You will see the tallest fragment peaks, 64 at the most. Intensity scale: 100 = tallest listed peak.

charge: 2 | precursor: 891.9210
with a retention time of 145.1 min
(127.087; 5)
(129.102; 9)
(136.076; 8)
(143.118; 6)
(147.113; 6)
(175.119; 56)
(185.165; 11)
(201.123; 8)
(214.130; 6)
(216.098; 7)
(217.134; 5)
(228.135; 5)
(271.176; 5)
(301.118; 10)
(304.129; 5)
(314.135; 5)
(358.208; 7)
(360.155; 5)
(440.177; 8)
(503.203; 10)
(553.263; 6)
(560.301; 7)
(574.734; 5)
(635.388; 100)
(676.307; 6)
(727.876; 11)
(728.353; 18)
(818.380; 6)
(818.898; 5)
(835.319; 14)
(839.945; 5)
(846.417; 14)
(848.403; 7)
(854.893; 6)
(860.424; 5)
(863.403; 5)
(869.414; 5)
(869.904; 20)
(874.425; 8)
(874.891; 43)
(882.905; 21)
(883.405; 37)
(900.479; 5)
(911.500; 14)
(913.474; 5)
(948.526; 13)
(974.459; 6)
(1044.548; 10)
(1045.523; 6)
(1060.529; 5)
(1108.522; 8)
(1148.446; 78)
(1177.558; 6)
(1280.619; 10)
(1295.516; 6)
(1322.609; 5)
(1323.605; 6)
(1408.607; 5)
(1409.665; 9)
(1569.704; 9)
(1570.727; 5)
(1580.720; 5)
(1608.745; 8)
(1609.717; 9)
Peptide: [Carbamidomethyl]-RC[Carbamidomethyl]ETAC[Carbamidomethyl]PTDFLSIR
Reliability: moderate
Peaks accounted for: {"y5": 635.39, "b9": 1148.45, "y1": 175.12, "prec-NH3 2+": 883.41, "prec-H2O 2+": 882.91, "b6": 835.32, "b3": 503.20, "y12": 1409.67, "y13": 1569.70, "internal-LS": 201.12, "y3-NH3": 358.21, "b10": 1295.52, "b1": 214.13, "b11": 1408.61, "y2-NH3": 271.18, "internal-PTD": 314.14}

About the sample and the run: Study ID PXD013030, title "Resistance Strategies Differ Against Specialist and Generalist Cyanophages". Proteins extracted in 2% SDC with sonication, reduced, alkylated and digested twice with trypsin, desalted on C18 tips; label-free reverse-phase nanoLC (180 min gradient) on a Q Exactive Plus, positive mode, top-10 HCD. Recorded for this sample: organism: Synechococcus; treatment: cyanophage infection. Protein digestion was performed with trypsin. Fragmentation mode: HCD.